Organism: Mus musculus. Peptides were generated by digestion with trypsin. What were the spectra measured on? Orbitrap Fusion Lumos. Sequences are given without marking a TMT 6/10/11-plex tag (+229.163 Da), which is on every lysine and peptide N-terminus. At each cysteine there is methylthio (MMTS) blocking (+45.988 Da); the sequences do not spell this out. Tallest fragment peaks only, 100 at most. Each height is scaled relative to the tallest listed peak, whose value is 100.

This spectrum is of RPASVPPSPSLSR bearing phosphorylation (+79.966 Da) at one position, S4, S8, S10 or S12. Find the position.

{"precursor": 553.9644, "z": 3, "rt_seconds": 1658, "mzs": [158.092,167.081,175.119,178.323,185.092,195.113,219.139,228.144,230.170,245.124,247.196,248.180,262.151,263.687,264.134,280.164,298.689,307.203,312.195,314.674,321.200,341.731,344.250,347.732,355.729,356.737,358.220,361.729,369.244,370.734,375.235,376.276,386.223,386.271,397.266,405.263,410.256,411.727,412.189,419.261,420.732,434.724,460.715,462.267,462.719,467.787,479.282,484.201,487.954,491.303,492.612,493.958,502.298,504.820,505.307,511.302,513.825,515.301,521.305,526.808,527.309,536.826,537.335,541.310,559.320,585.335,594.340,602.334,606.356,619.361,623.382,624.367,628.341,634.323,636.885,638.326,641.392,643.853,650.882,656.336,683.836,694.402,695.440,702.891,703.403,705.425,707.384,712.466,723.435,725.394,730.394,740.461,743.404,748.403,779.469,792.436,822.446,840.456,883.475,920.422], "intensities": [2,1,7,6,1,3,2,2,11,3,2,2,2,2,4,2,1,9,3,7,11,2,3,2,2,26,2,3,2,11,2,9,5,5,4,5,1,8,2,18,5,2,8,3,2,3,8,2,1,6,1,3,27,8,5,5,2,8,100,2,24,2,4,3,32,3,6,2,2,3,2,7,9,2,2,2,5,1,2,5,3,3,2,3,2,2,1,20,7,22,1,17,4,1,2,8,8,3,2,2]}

Fits S8, not S10: y5^2+ at 280.164, y4 at 462.267 and y5 at 559.320. The site that agrees with b4^2+ at 321.200, b6^2+ at 419.261 and b5 at 740.461 is S8 and not S4. Supporting ion data: y3 at 375.235, y4 at 462.267 and y5 at 559.320. Fit: S8, not S12. Site = S8; peptide = RPASVPPS[Phospho]PSLSR.

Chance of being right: 99%
Assignments:
158.092  y1-NH3
167.081  int. PS-H2O
175.119  y1
185.092  int. PS
195.113  int. PP
230.170  tag ion
245.124  y2-NH3
262.151  y2
280.164  y5^2+
312.195  b4-H2O^2+
314.674  y6-H3PO4^2+
321.200  b4^2+
361.729  b5-H2O^2+
370.734  b5^2+
375.235  y3
386.271  b1
410.256  b6-H2O^2+
411.727  y8-H3PO4^2+
412.189  y7^2+
419.261  b6^2+
460.715  y8^2+
462.267  y4
467.787  b7^2+
502.298  b8-H3PO4^2+
521.305  prec-H3PO4^3+
537.335  b3-NH3
541.310  y5-H2O
559.320  y5
594.340  b10-H3PO4^2+
623.382  b4-H2O
624.367  b4-NH3
628.341  y6-H3PO4
634.323  b10-H2O^2+
641.392  b4
650.882  b11-H3PO4^2+
694.402  b12-H3PO4^2+
712.466  a5
723.435  b5-NH3
725.394  y7-H3PO4
740.461  b5
822.446  y8-H3PO4
920.422  y8